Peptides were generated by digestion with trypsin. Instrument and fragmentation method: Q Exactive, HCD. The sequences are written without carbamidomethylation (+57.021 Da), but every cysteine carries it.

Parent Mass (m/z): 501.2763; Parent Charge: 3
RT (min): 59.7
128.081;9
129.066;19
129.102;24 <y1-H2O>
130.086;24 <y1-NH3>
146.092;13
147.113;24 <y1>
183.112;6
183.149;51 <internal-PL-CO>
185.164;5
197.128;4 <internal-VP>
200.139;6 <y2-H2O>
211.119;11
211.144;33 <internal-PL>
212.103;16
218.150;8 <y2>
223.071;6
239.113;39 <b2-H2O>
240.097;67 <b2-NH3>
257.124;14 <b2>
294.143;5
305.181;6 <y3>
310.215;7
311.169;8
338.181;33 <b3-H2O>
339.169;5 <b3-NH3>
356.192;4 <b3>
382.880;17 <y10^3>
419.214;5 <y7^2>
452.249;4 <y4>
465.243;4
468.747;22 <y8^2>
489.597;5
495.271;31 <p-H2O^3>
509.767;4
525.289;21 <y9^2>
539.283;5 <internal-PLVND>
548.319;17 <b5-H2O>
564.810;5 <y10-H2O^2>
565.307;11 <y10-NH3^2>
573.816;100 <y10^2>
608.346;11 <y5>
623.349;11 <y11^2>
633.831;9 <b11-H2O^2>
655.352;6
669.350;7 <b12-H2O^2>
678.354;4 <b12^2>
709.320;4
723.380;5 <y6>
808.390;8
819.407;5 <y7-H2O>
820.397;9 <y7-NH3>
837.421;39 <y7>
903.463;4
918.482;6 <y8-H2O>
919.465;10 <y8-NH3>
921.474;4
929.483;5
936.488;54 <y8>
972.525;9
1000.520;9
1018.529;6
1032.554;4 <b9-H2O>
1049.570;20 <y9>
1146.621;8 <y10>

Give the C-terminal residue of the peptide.
Lysine (K).

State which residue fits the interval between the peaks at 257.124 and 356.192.
With a residue mass of 99.068, valine (V) matches the gap of 99.068.

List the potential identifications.
QQVPLVNDRFSAK
Posterior probability: 99%